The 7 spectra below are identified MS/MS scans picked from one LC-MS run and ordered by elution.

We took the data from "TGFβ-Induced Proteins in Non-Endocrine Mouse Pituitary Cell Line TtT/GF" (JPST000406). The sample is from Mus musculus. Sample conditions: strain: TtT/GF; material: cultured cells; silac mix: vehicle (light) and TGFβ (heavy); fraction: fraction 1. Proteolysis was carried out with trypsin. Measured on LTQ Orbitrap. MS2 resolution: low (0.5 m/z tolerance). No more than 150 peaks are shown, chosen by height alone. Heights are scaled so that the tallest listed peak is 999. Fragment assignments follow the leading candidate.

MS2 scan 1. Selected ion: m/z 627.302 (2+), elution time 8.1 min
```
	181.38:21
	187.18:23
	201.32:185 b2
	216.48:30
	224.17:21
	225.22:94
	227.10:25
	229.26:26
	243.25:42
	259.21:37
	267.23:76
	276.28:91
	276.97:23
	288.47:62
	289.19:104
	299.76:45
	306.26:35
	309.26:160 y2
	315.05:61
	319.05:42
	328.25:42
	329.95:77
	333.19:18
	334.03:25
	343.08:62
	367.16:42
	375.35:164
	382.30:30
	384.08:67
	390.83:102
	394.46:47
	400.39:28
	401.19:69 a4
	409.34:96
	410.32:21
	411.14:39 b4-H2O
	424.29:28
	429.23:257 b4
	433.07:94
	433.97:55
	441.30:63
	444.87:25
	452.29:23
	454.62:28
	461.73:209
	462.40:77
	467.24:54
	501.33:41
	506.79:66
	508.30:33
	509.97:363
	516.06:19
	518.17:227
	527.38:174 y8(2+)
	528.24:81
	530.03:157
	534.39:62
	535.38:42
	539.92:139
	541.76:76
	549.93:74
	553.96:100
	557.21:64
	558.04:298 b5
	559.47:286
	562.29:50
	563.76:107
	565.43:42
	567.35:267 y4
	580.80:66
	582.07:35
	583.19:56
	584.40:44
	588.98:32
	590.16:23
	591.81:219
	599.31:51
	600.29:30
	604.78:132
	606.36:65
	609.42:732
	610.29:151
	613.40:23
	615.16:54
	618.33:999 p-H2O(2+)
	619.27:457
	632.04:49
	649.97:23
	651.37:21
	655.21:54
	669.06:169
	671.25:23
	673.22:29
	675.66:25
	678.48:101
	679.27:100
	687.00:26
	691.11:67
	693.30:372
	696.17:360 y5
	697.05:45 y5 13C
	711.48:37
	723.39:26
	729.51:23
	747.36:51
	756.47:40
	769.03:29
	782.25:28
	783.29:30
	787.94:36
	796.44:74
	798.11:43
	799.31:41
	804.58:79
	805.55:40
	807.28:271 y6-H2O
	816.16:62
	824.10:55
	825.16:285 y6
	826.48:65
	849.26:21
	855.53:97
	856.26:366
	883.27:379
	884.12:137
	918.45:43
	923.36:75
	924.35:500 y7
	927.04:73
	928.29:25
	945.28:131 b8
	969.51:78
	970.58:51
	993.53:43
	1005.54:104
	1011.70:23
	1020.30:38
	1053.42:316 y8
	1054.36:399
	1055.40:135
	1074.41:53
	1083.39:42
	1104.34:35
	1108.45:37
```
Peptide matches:
1. SLEVEEEEQR[+6.0201] - 0.99

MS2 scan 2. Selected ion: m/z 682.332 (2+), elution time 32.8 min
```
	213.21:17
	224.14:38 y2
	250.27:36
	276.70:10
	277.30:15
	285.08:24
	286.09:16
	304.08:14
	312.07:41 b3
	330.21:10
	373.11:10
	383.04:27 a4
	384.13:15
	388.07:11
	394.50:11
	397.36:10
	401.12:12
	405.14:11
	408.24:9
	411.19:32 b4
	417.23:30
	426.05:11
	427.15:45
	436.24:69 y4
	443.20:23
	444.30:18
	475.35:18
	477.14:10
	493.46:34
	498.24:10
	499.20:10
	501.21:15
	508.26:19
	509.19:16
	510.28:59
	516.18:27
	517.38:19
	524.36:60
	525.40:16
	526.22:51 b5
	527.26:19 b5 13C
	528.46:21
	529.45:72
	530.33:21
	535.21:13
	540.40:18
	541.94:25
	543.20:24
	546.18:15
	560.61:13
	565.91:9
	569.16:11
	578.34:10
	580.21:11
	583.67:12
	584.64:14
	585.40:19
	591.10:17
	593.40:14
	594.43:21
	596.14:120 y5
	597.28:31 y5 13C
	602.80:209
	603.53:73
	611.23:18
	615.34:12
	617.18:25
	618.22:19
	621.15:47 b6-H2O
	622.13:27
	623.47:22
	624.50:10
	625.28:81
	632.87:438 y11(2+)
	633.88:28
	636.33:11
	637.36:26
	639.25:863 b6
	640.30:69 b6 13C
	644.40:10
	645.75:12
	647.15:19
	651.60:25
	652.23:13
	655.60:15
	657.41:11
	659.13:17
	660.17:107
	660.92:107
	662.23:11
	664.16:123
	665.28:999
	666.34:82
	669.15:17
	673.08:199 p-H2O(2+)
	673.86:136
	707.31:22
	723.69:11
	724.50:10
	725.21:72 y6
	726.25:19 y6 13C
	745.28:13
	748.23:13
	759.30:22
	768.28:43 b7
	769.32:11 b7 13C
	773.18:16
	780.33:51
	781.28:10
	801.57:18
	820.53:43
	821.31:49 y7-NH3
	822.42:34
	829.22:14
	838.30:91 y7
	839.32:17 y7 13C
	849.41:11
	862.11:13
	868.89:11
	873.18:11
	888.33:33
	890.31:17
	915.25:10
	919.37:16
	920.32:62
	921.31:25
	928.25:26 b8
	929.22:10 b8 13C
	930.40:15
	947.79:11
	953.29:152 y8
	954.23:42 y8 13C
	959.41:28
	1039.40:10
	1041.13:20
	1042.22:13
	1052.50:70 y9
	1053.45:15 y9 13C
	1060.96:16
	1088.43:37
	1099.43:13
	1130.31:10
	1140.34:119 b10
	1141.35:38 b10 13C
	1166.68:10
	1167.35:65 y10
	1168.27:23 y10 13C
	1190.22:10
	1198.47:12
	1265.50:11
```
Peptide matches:
1. VPDVDLEC[+57.0215]PDAK[+6.0201] - 0.99

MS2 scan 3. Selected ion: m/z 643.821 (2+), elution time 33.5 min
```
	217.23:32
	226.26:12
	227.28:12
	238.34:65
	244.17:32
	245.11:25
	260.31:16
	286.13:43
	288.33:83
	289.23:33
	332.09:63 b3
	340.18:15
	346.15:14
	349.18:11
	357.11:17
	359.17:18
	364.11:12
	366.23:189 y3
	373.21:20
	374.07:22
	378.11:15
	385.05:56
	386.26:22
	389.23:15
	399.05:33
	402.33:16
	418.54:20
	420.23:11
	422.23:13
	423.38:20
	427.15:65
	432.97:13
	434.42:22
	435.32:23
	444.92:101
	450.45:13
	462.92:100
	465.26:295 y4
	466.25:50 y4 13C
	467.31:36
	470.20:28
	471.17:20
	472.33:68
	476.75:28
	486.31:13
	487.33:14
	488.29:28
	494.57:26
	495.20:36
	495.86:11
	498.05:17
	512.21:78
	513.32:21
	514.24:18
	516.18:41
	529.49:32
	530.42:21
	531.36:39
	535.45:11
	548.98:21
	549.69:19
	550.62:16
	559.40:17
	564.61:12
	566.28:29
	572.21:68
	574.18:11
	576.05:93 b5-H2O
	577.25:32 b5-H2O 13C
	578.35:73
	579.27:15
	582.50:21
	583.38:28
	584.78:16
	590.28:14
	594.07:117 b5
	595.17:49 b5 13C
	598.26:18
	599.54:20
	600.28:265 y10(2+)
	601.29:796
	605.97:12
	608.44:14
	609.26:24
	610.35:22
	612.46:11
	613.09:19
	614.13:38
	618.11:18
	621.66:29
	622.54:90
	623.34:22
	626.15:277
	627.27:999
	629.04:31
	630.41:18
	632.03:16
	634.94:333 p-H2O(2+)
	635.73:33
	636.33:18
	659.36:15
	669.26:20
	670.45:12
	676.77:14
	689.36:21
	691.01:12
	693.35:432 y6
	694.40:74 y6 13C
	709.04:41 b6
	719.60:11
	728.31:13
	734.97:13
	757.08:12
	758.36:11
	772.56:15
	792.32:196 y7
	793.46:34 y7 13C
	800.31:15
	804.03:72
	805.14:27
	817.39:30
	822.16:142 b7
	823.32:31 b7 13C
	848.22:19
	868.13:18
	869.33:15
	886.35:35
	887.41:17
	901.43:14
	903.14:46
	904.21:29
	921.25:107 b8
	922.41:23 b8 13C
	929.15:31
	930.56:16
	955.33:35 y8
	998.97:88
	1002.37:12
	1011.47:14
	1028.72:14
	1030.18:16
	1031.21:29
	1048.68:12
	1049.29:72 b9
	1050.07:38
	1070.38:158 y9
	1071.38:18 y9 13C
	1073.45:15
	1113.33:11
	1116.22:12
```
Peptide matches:
1. SEDYVDIVQGR[+6.0201] - 0.99

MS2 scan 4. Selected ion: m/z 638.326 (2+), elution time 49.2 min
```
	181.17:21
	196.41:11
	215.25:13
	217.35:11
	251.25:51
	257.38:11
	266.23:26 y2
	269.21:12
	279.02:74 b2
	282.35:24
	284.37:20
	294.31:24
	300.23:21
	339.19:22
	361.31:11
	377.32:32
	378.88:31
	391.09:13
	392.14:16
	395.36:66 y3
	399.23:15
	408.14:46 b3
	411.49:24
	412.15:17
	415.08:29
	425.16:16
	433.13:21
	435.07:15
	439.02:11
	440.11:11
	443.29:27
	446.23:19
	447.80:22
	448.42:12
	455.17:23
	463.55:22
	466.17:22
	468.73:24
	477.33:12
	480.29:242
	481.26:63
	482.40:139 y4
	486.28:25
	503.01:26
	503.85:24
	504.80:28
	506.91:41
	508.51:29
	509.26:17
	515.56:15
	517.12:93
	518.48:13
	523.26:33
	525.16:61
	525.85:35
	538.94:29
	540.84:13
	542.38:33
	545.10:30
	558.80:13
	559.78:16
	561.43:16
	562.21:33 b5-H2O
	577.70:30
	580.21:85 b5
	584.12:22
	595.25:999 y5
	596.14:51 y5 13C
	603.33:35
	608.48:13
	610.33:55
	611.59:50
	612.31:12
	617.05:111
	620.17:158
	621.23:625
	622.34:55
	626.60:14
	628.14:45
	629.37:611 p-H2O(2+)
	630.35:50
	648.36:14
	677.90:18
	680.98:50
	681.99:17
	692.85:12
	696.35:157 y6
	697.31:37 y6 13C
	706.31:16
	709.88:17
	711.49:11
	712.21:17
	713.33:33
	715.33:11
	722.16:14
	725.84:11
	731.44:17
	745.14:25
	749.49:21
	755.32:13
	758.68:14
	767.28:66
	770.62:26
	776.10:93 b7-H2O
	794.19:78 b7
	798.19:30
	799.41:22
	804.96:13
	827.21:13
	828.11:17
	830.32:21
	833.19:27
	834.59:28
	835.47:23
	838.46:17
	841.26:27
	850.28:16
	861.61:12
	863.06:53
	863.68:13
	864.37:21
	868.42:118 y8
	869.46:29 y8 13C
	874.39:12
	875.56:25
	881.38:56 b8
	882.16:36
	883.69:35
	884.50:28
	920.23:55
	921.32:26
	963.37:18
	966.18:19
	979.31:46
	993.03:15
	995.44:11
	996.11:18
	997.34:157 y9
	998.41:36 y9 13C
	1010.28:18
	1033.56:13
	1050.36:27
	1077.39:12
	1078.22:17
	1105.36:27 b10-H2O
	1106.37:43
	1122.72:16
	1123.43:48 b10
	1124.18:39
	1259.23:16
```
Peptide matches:
1. DYETATLSEIK[+6.0201] - 0.99

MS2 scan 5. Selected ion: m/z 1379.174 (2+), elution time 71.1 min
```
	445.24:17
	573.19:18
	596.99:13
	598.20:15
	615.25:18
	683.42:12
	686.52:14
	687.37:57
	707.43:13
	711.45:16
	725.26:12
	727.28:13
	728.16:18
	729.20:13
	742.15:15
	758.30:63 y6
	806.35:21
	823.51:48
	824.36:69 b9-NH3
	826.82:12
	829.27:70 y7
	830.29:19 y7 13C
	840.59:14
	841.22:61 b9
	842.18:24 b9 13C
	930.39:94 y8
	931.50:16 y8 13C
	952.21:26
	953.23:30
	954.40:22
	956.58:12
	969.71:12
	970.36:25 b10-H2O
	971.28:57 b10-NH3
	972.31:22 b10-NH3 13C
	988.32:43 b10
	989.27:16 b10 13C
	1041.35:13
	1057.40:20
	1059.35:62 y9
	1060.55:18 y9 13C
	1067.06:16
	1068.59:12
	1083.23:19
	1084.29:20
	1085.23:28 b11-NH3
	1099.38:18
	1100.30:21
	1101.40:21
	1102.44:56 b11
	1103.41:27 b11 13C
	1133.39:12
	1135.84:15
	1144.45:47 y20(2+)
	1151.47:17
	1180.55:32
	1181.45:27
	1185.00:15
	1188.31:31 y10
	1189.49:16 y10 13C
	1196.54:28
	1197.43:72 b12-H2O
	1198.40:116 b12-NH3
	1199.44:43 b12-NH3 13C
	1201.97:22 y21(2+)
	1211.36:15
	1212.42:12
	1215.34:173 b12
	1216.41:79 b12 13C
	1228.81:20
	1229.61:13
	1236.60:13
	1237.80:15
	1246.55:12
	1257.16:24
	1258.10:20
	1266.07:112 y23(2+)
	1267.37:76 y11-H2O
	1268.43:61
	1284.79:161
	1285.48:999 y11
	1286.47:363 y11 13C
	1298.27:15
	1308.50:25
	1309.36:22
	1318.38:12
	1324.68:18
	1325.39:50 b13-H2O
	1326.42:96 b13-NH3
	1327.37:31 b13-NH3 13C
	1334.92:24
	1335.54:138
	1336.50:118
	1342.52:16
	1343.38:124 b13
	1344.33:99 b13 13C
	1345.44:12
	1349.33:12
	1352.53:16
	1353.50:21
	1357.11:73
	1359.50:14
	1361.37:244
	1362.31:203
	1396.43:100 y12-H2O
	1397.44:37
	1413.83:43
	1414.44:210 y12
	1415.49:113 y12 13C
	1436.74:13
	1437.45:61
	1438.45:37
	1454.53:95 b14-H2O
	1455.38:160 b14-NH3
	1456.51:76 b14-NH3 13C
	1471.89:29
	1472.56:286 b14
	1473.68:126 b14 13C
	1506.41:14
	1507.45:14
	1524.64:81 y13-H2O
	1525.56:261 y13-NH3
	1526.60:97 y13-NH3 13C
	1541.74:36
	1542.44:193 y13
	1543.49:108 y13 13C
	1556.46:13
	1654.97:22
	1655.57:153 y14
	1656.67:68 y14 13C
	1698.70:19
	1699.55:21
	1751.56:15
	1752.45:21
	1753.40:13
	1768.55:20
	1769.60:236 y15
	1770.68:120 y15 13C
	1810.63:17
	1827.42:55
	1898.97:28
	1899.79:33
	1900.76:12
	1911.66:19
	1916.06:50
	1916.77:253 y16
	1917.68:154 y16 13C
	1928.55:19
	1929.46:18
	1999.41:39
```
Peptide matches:
1. LLGADSANVFNIQEPEETAANQEYK[+6.0201] - 0.99

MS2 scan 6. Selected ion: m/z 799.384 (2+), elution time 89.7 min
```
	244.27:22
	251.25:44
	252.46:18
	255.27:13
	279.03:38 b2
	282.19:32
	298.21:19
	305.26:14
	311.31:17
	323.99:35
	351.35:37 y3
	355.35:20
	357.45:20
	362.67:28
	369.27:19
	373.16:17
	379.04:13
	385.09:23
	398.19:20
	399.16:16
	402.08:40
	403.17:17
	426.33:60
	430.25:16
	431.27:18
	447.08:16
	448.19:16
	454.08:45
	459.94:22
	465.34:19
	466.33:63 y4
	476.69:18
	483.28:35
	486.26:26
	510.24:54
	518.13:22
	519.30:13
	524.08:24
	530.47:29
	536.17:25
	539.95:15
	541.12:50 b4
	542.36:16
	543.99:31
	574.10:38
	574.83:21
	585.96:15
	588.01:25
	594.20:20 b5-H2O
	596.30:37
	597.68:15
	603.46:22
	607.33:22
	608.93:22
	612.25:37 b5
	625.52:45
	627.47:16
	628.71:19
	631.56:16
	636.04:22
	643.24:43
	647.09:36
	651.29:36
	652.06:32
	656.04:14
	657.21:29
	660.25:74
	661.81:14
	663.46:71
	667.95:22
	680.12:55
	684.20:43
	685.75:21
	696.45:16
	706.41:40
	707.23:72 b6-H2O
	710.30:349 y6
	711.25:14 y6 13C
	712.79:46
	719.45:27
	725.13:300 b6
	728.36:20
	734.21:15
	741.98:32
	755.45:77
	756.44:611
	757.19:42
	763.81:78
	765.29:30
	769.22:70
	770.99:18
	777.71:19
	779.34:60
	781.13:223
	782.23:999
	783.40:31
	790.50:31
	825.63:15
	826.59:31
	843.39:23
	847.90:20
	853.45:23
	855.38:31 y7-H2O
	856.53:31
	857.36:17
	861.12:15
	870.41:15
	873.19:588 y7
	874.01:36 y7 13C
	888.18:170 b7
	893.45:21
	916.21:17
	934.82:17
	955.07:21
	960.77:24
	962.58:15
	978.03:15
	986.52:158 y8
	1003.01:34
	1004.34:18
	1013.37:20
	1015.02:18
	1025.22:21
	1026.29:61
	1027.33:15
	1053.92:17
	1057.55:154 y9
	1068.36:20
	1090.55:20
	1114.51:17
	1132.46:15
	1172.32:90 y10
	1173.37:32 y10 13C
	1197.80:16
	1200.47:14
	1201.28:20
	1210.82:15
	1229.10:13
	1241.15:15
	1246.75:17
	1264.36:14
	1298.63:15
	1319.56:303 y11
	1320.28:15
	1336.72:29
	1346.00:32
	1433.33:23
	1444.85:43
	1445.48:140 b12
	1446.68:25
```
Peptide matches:
1. MFFDALYDEDVVK[+6.0201] - 0.99

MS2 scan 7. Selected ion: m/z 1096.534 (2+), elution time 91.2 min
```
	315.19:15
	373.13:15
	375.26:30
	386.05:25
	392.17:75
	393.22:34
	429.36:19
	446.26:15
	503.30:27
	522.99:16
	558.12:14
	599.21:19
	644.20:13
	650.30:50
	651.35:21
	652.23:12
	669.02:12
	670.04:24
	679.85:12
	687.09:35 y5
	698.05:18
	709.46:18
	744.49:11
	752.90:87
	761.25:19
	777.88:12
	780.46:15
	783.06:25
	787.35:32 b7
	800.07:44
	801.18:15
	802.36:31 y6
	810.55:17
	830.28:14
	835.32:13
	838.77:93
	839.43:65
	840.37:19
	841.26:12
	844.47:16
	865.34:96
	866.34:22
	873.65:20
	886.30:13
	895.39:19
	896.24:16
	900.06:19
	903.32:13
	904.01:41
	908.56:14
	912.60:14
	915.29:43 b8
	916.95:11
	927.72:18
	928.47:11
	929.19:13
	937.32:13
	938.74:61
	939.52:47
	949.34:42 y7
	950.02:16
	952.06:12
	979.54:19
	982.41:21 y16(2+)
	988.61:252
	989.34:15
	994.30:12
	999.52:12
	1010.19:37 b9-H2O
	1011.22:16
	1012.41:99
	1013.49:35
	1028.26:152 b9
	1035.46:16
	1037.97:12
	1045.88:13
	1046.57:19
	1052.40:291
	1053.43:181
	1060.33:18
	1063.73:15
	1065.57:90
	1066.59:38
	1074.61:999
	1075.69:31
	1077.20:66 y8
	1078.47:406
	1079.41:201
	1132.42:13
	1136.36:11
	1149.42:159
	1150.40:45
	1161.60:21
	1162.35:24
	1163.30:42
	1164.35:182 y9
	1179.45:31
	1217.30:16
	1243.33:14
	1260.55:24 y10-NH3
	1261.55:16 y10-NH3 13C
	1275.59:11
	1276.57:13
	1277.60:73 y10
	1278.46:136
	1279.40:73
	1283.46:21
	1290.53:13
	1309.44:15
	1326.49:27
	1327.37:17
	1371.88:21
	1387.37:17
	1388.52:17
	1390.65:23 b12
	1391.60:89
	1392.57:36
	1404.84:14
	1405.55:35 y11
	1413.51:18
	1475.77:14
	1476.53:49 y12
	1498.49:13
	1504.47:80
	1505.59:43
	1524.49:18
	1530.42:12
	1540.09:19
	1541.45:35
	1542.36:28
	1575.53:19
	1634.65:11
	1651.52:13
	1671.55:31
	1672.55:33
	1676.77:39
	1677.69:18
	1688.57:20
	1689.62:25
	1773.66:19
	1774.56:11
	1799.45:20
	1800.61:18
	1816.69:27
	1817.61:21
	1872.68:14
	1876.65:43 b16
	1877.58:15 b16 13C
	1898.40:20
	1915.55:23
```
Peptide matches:
1. EVMQEVAQLSQFDEELYK[+6.0201] - 0.90